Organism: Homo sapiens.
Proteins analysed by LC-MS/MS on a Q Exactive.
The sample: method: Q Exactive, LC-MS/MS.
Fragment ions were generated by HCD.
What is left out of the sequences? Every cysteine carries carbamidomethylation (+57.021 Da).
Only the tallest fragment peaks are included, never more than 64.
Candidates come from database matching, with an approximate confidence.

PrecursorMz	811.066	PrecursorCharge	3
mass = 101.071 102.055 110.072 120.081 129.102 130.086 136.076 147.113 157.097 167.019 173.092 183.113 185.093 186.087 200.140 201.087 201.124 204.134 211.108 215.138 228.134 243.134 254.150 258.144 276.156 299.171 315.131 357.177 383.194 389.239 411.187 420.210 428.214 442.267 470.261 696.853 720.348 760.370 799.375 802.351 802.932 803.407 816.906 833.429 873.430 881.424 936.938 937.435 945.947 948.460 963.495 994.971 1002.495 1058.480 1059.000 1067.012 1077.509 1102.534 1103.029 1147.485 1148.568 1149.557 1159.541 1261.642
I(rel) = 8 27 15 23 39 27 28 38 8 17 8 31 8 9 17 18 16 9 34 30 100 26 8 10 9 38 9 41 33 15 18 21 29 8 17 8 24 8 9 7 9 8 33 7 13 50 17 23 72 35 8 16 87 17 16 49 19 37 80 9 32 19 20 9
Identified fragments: imm(Q) at 101.071, imm(E) at 102.055, y1-H2O+ at 129.102, y1-NH3+ at 130.086, y1+ at 147.113, AE-CO internal at 173.092, NA internal at 186.087, a2+ at 200.140, AE internal at 201.087, b2-NH3+ at 211.108, EL-CO internal at 215.138, b2+ at 228.134, EL internal at 243.134, y2-H2O+ at 258.144, y2+ at 276.156, b3+ at 299.171, NAE internal at 315.131, y3+ at 389.239, b4-NH3+ at 411.187, b4+ at 428.214, y6+ at 720.348, b7+ at 799.375, y14++ at 816.906, y15++ at 881.424, y16-H2O++ at 936.938, y16-NH3++ at 937.435, y16++ at 945.947, b17-H2O++ at 948.460, y8+ at 963.495, y17++ at 1002.495, y18-NH3++ at 1058.480, y18++ at 1067.012, y19++ at 1102.534, y19++ isotope at 1103.029, y10+ at 1148.568, y20++ at 1159.541, y11+ at 1261.642
ID: LNAELEENQELANSRMAELEK [secure, 99%]
Chemical formula: C100H167N29O39S | Backbone bonds with an ion: 14 of 20 | Organism: Homo sapiens | Neutral mass: 2430.176 Da